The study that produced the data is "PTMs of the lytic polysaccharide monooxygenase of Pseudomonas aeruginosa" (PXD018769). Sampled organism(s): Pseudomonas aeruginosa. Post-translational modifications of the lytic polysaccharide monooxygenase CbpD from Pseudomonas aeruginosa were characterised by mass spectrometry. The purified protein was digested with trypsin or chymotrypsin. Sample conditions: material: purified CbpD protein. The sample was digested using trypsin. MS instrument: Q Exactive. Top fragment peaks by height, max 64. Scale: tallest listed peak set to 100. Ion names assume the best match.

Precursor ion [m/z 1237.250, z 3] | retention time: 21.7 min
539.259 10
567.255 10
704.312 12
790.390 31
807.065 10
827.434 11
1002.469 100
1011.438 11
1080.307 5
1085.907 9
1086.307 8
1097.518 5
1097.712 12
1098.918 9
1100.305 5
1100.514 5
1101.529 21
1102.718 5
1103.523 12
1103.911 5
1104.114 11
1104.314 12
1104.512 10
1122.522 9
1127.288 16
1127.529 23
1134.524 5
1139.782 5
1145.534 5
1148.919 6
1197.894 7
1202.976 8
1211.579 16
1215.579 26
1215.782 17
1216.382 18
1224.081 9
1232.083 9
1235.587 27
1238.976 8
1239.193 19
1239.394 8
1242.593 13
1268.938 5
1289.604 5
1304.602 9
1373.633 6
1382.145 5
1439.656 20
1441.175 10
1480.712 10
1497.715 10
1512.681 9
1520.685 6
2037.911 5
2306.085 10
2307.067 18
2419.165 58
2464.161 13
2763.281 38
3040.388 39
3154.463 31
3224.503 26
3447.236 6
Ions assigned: y8 at 790.390, y10 +PD at 1002.469, y11 +V at 1101.529, y23 at 2306.085, y29 at 3040.388, y29(2+) at 1520.685, y31 +AL at 3224.503, b11 at 1134.524, b7-H2O at 539.259
Sequence: AAGGTQALYDWNGVNQGNANGNHQAVVPDGQLC[Carbamidomethyl]GAGK 60%